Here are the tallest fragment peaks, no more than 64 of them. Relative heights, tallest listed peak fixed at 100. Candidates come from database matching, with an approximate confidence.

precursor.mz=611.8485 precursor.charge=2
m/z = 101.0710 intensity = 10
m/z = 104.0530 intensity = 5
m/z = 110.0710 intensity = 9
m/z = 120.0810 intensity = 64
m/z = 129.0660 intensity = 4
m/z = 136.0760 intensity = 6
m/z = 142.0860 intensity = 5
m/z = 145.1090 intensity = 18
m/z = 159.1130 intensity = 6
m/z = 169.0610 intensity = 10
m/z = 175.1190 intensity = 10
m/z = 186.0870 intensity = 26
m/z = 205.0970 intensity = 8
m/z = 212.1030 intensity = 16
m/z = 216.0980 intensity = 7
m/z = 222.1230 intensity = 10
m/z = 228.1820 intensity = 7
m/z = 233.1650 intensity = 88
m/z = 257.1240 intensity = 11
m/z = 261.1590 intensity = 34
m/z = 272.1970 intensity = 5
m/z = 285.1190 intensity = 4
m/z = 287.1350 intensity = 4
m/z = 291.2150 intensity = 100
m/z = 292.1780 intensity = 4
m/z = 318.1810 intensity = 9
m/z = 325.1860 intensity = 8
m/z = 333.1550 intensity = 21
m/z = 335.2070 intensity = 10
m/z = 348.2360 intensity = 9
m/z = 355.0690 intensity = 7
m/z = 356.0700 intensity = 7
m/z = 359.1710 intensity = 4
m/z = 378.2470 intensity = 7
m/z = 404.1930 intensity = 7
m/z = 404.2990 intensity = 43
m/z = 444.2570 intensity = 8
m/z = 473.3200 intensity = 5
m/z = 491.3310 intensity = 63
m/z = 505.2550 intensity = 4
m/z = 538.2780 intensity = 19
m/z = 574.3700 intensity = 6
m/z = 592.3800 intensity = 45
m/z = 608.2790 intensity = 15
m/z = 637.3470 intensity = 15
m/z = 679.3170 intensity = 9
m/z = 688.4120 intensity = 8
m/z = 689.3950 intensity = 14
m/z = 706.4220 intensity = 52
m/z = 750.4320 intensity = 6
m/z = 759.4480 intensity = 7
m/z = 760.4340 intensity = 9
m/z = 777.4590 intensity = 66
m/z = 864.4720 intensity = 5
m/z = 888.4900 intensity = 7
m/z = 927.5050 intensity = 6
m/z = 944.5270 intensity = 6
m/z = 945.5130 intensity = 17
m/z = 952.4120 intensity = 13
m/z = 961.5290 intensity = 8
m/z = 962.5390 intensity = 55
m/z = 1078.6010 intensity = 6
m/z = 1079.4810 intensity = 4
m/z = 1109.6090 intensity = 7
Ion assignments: 291.22: y1 +K(+144.10); 404.30: y2 +L; 491.33: y3 +S; 592.38: y4 +T; 706.42: y5 +N; 777.46: y6 +A; 962.54: y8 +GQ; 1109.61: y9 +F; 261.16: b2 +IF; 318.18: b3 +G; 473.32: y3-H2O; 574.37: y4-H2O; 688.41: y5-H2O; 689.40: y5-NH3; 759.45: y6-H2O; 760.43: y6-NH3; 888.49: y7-NH3; 444.26: y7-H2O++; 944.53: y8-H2O; 945.51: y8-NH3; 233.17: a2; 186.09: internal GQ; 205.10: internal FG; 216.10: internal NT; 257.12: internal GQA; 287.14: internal ANT; 333.16: internal FGQ; 404.19: internal FGQA; 101.07: imm. Q; 120.08: imm. F; 145.11: intact tag
Possible sequences:
* IFGQANTSLK(+144.10), 99%
Mods: an iTRAQ 4-plex tag on K10
Theoretical neutral mass: 1221.6839 Da
Precursor error: -1.2 ppm
Share of listed intensity explained: 76%
Organism: Mus musculus
Measured neutral mass: 1221.682 Da
Order not shown by the fragments: none

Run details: Species of origin: Mus musculus. Conditions of this sample: material: sperm; itraq mix: Cmtm4 knockout and wild type. The proteins had been digested by trypsin. Source instrument: Q Exactive.